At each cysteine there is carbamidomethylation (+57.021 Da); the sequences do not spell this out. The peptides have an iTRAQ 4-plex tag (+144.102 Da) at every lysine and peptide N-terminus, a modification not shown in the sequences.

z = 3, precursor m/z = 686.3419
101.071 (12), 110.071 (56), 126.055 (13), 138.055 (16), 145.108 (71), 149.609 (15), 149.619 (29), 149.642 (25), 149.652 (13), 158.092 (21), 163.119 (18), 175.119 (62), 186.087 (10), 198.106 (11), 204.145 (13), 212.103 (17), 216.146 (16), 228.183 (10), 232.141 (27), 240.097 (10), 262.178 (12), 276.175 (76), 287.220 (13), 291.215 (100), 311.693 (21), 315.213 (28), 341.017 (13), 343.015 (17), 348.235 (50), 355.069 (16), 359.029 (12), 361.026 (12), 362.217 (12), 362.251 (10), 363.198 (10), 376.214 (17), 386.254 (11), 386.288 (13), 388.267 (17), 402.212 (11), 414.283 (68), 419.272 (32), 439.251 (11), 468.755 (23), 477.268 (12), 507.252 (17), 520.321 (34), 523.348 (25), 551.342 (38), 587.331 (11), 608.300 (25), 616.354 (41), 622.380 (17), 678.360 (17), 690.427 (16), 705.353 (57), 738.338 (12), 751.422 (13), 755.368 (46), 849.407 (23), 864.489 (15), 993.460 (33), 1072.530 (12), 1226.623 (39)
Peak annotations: 175.12 (y1) | 363.20 (y3) | 507.25 (y5) | 608.30 (y6) | 705.35 (y7) | 849.41 (y9) | 993.46 (y11) | 315.21 (b2) | 414.28 (b3) | 551.34 (b4) | 276.18 (b4++) | 622.38 (b5) | 311.69 (b5++) | 751.42 (b6) | 376.21 (b6++) | 468.76 (b8++) | 158.09 (y1-NH3) | 287.22 (a2) | 386.29 (a3) | 523.35 (a4) | 101.07 (immonium Q) | 110.07 (immonium H) | 145.11 (intact tag)
Best hit: GLVHAEQGQGSGSPTGSSTR
Certainty: 0.99
Could also be: none
Mods: only the fixed ones
Molecular formula: C80[13C]3H137N28[15N]O32
Calculated monoisotopic mass: 2056.0055 Da
Precursor error: -0.8 ppm
Bond coverage: 13 of 19
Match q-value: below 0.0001
Observed mass: 2056.004 Da
Stretches of unproven order: G1-L2, Q7-G8, G10-S11, G12-S13, G16-S17, S18-T19

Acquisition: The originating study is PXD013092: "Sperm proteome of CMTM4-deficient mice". The sample under study is from Mus musculus. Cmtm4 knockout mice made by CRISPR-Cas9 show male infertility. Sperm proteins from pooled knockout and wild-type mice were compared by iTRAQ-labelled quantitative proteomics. Recorded for this sample: material: sperm; itraq mix: Cmtm4 knockout and wild type. Enzyme used for proteolysis: trypsin. The measurements were made on Q Exactive.